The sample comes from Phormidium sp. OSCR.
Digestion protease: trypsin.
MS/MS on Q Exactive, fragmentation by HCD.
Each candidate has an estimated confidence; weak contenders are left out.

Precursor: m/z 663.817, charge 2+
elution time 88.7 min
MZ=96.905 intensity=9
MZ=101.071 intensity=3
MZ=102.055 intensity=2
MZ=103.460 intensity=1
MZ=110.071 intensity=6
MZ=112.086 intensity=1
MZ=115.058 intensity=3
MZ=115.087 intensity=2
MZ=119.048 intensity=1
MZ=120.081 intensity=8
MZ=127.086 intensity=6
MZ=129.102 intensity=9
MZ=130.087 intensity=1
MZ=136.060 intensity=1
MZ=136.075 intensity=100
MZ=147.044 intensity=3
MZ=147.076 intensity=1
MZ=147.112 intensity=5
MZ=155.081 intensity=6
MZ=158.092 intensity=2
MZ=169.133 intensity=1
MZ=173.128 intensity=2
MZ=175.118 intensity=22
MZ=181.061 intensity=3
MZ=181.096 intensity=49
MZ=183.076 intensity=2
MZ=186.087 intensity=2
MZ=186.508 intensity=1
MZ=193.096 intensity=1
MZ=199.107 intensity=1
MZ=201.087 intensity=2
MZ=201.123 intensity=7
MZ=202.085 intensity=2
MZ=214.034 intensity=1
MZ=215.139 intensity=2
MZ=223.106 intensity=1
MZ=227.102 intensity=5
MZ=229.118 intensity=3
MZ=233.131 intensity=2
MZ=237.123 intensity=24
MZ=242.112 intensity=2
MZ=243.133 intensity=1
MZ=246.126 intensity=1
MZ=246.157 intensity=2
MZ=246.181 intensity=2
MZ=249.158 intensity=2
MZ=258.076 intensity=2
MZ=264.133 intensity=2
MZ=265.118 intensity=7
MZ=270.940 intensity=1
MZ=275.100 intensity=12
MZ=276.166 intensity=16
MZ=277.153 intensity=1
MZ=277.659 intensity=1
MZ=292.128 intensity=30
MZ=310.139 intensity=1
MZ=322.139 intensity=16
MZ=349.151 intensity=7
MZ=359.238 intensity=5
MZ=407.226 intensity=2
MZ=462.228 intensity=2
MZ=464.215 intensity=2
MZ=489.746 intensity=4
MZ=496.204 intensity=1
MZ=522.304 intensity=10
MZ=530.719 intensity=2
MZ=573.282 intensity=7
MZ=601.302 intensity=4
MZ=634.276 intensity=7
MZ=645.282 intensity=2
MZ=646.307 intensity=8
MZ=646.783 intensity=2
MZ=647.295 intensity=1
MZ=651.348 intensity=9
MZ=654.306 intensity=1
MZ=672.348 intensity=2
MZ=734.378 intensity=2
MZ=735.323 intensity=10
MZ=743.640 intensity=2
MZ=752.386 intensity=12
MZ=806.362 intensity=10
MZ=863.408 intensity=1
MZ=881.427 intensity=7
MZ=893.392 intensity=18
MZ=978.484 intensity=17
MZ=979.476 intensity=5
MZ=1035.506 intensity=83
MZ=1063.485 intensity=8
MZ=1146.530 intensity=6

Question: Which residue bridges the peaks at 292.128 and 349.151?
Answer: That is a gap of 57.023, so it matches glycine (G) (residue mass 57.021).

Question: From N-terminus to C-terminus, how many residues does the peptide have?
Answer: 11 residues in total.

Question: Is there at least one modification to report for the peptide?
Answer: The answer is no.

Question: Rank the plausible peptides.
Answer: YQGPETEYAIR (good, 95%); alternatively YQGPETEYALR (speculative, 5%)
Leucine and isoleucine cannot be told apart here.

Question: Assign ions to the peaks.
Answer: y(1) (175.118), y(3) (359.238), y(4) (522.304), y(5) (651.348), y(6) (752.386), y(7) (881.427), y(8) (978.484), y(8)^2 (489.746), y(9) (1035.506), b(2) (292.128), b(3) (349.151), y(1)-NH3 (158.092), y(6)-H2O (734.378), y(10)-NH3 (1146.530), y(10)-H2O^2 (573.282), b(2)-NH3 (275.100), a(2) (264.133), internal GP-CO (127.086), internal GP (155.081), internal QG (186.087), internal PE-CO (199.107), internal PE (227.102), imm Q (101.071), imm E (102.055), imm R-NH3 (112.086), imm Y (136.075)
Probably co-isolated: TYGLSATGDADTR, charge 2, m/z 664.31; its peaks: b(2) (265.118), y(2) (276.166), b(3) (322.139), y(4) (462.228), y(6) (634.276), y(7) (735.323), y(8) (806.362), y(9) (893.392)